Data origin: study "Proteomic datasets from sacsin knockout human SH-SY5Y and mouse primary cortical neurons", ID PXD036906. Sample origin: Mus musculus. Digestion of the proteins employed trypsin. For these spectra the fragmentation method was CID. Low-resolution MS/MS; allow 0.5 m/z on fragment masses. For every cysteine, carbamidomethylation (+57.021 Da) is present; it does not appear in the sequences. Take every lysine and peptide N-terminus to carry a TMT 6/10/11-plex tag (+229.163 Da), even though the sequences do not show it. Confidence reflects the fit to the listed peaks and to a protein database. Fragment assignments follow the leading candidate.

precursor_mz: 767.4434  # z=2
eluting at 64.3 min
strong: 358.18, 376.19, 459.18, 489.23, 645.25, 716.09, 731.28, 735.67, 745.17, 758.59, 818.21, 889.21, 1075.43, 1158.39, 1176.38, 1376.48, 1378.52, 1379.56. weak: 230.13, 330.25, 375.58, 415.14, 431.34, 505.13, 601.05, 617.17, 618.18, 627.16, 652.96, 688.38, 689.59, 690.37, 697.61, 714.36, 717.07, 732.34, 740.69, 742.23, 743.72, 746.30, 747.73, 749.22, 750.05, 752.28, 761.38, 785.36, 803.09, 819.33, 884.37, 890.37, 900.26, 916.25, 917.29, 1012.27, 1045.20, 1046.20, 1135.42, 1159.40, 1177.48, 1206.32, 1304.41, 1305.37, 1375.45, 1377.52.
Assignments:
b1 or y1-H2O	358.18
y1	376.19
b2	459.18
y2	489.23
y3 or a3	617.17
b3-H2O	627.16
b3	645.25
y4-NH3	714.36
b4	716.09
b4 M+1	717.07
y4	731.28
y4 M+1	732.34
prec-H2O^2	758.59
b5-H2O	785.36
b5	803.09
y5	818.21
y5 M+1	819.33
y6	889.21
y6 M+1	890.37
b6-NH3	900.26
b6	917.29
b7	1045.20
b7 M+1	1046.20
y7	1075.43
b8	1158.39
y8	1176.38
y8 M+1	1177.48
What it could be:
1. QTWASNQLK (confidence 99%)
Molecular formula: C63[13C]8H114N16[15N]2O19 | Theoretical neutral mass: 1532.8717 Da | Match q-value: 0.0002 | From protein: V-set and transmembrane domain-containing protein 2-like protein (Vstm2l, Q6PDS0) | Species: Mus musculus